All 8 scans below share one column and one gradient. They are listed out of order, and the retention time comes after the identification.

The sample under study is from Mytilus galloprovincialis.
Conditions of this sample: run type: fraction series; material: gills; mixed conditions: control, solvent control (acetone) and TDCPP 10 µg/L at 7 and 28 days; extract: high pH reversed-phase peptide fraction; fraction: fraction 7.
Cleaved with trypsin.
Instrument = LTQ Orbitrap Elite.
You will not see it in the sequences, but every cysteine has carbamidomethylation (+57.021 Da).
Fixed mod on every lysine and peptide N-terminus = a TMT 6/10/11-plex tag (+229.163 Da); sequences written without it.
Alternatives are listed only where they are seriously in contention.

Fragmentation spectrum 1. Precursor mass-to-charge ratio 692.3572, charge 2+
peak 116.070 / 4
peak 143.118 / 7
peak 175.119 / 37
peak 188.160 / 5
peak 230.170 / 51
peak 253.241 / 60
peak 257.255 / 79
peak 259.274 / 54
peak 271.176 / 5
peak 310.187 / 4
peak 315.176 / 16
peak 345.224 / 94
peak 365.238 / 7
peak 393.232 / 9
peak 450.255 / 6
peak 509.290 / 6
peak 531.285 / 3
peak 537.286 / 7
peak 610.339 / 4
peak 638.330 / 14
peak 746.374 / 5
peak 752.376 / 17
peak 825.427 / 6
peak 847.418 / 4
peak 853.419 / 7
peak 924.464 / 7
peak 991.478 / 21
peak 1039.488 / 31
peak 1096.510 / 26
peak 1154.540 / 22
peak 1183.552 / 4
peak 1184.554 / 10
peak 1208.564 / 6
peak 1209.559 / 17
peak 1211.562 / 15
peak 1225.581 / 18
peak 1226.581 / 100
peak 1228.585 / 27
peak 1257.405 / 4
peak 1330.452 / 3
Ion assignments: 175.119 = y1+, 230.170 = intact tag, 271.176 = y2-NH3+, 345.224 = y3+, 365.238 = a1+, 393.232 = b1+, 450.255 = b2+, 509.290 = a3+, 531.285 = y5+, 537.286 = b3+, 610.339 = a4+, 638.330 = b4+, 746.374 = y7+, 752.376 = b5+, 825.427 = a6+, 847.418 = y8+, 853.419 = b6+, 924.464 = b7+, 991.478 = y10+, 1039.488 = b8+, 1096.510 = b9+
Putative IDs:
1) YGSTNTADGLR (confident, 99%)
RT (min): 63.6

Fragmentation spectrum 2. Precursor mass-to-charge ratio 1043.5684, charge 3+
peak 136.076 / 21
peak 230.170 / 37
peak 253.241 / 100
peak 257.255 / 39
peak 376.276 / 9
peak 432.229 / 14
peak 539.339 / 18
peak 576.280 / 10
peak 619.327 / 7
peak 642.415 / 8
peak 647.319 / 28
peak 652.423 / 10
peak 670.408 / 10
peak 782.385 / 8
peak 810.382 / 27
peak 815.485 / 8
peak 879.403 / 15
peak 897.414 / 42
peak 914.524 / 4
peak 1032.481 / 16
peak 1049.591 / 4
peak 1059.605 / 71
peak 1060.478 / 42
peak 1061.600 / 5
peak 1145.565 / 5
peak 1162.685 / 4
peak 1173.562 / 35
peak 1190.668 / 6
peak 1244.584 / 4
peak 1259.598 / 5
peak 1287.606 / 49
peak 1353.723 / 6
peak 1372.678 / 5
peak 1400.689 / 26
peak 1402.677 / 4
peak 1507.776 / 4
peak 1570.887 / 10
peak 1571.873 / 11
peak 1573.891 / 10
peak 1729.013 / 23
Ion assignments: 136.076 = immonium Y, 230.170 = intact tag, 376.276 = y1+, 432.229 = b2+, 539.339 = y2+, 576.280 = b4+, 619.327 = a5+, 647.319 = b5+, 652.423 = y3+, 670.408 = internal PTNK, 782.385 = a6+, 810.382 = b6+, 815.485 = y4+, 879.403 = b7-H2O+, 897.414 = b7+, 914.524 = internal PTNKPF, 1032.481 = a8+, 1059.605 = y6+, 1060.478 = b8+, 1145.565 = a9+, 1173.562 = b9+, 1287.606 = b10+, 1400.689 = b11+, 1729.013 = y10+
Putative IDs:
1) SDGSAYSYINLPTNKPFYLYK (confident, 99%)
RT (min): 174.4

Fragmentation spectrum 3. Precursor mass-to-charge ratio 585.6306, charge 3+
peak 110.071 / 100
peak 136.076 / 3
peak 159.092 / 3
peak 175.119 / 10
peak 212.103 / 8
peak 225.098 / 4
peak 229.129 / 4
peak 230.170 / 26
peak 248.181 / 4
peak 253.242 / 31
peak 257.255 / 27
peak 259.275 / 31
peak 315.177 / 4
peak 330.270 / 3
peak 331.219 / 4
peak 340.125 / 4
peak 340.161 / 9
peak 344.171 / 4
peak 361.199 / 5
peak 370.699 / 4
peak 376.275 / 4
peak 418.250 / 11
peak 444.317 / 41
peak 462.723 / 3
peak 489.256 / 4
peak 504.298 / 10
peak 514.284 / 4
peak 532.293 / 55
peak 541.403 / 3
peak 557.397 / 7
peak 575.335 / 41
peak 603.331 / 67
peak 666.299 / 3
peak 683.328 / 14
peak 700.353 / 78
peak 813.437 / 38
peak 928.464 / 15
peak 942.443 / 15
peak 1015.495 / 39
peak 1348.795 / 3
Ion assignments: 110.071 = immonium H, 159.092 = immonium W, 175.119 = y1+, 212.103 = internal PN, 225.098 = internal HS, 230.170 = intact tag, 331.219 = b1+, 340.125 = internal HSD, 340.161 = internal PNQ, 344.171 = y2-NH3+, 361.199 = y2+, 370.699 = b5++, 418.250 = b2+, 462.723 = b7-H2O++, 489.256 = y3+, 504.298 = a3+, 514.284 = b3-H2O+, 532.293 = b3+, 575.335 = a4+, 603.331 = b4+, 683.328 = y5-NH3+, 700.353 = y5+, 813.437 = y6+, 928.464 = y7+, 942.443 = b7+, 1015.495 = y8+
Putative IDs:
1) TSNAHSDIPNQWR (confident, 99%)
RT (min): 63.8

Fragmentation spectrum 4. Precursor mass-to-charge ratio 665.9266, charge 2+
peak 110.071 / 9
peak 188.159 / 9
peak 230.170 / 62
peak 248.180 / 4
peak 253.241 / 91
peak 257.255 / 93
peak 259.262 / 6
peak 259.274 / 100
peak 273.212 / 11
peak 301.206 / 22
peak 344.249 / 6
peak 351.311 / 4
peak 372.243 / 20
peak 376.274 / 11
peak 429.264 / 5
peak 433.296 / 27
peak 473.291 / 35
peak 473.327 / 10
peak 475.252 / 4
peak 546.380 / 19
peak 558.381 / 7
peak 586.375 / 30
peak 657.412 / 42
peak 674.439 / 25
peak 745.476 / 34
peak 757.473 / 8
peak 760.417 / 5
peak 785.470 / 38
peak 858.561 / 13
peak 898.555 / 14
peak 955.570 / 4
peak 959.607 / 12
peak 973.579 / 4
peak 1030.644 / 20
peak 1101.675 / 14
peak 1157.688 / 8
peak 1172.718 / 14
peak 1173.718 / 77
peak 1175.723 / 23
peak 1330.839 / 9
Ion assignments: 230.170 = intact tag, 273.212 = a1+, 301.206 = b1+, 344.249 = a2+, 372.243 = b2+, 376.274 = y1+, 433.296 = y2+, 473.291 = b3+, 546.380 = y3+, 558.381 = a4+, 586.375 = b4+, 657.412 = b5+, 674.439 = y4+, 745.476 = y5+, 757.473 = a6+, 785.470 = b6+, 858.561 = y6+, 898.555 = b7+, 955.570 = b8+, 959.607 = y7+, 1030.644 = y8+, 1330.839 = precursor+
Putative IDs:
1) AATLAQLGK (confident, 99%)
RT (min): 109.5

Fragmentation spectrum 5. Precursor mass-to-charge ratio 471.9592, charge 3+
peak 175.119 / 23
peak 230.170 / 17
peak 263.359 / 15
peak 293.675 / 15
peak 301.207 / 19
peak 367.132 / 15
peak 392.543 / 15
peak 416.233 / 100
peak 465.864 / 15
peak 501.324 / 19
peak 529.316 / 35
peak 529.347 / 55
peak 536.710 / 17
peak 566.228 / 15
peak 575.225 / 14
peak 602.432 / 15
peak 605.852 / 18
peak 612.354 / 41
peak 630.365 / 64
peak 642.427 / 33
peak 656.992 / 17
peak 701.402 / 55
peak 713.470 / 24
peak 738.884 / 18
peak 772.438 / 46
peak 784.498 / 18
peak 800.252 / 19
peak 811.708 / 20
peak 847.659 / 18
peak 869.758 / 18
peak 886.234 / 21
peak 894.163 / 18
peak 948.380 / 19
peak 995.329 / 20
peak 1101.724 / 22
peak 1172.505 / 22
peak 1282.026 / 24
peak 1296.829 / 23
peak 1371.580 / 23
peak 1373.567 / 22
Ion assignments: 175.119 = y1+, 230.170 = intact tag, 301.207 = b1+, 416.233 = b2+, 501.324 = a3+, 529.316 = b3+, 529.347 = y4+, 612.354 = b4-H2O+, 630.365 = b4+, 642.427 = y5+, 701.402 = b5+, 713.470 = y6+, 772.438 = b6+, 784.498 = y7+
Putative IDs:
1) ADLTAALQLLR (confident, 99%)
RT (min): 192.0

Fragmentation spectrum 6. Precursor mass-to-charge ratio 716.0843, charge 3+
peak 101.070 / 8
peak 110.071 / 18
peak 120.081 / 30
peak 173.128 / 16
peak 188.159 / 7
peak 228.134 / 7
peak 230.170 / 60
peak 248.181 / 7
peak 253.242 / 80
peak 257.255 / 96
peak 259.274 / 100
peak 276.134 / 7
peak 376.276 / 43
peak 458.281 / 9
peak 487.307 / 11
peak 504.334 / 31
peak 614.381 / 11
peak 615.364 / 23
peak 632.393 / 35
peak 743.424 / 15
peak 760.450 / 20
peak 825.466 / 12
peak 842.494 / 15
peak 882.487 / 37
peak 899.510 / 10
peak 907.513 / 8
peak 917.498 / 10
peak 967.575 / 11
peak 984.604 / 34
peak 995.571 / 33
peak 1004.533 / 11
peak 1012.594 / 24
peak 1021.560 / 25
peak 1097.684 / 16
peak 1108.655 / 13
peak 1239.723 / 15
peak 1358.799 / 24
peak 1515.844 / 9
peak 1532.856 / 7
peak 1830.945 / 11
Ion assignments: 101.070 = immonium Q, 120.081 = immonium F, 228.134 = internal IN, 230.170 = intact tag, 276.134 = internal FQ, 376.276 = y1+, 458.281 = b2+, 487.307 = y2-NH3+, 504.334 = y2+, 614.381 = b3+, 615.364 = y3-NH3+, 632.393 = y3+, 743.424 = y4-NH3+, 760.450 = y4+, 825.466 = b5-NH3+, 842.494 = b5+, 882.487 = b6-NH3+, 899.510 = b6+, 907.513 = y5+, 984.604 = a7+, 995.571 = b7-NH3+, 1004.533 = y6-NH3+, 1012.594 = b7+, 1021.560 = y6+, 1108.655 = b8-NH3+, 1239.723 = b9+, 1515.844 = y11-NH3+, 1532.856 = y11+
Putative IDs:
1) IDRLDGIINFQQQK (confident, 99%)
RT (min): 152.3

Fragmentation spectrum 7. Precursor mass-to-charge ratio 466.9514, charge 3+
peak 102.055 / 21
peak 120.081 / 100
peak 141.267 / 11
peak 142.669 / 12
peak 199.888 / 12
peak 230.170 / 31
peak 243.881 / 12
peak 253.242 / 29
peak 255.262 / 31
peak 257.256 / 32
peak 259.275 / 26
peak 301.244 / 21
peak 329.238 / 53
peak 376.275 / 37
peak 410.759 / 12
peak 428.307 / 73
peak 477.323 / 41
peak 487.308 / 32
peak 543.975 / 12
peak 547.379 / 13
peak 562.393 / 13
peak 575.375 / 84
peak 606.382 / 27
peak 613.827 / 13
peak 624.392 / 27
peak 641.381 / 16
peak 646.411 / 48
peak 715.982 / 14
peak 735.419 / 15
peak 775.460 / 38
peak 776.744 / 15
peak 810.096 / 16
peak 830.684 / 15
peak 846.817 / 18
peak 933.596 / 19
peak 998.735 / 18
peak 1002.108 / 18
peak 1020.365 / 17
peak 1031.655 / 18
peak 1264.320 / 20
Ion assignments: 102.055 = immonium E, 120.081 = immonium F, 230.170 = intact tag, 301.244 = a1+, 329.238 = b1+, 376.275 = y1+, 428.307 = b2+, 477.323 = y2+, 547.379 = a3+, 575.375 = b3+, 606.382 = y3-H2O+, 624.392 = y3+, 646.411 = b4+, 735.419 = y4-H2O+, 775.460 = b5+
Putative IDs:
1) VVFAEFTK (confident, 99%)
RT (min): 150.4

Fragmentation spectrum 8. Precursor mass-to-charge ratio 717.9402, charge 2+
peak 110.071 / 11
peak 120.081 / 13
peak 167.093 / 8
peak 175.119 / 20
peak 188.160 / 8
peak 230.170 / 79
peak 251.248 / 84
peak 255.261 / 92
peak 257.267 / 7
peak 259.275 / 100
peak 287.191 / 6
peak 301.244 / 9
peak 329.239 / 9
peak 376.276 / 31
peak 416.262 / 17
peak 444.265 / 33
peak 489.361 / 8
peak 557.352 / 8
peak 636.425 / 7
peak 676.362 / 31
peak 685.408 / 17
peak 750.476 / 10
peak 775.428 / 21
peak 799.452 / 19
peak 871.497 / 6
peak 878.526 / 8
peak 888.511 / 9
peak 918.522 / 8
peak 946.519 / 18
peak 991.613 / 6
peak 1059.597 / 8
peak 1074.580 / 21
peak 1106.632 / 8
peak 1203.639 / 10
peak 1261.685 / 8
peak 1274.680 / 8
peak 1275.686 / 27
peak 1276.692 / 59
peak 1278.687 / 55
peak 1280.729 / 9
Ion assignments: 120.081 = immonium F, 230.170 = intact tag, 301.244 = a1+, 329.239 = b1+, 376.276 = y1+, 444.265 = b2+, 489.361 = y2+, 557.352 = b3+, 636.425 = y3+, 685.408 = b4+, 750.476 = y4+, 799.452 = b5+, 878.526 = y5+, 918.522 = a6+, 946.519 = b6+, 991.613 = y6+, 1059.597 = b7+, 1106.632 = y7+
Putative IDs:
1) VDLQNFIK (confident, 99%)
Apparently also in the isolation window: GFQNVLEGLAR/2 at m/z 716.91, with 175.119 = y1+, 416.262 = y4+, 676.362 = b4+, 775.428 = b5+, 871.497 = y8+, 888.511 = b6+, 1074.580 = b8+
RT (min): 156.2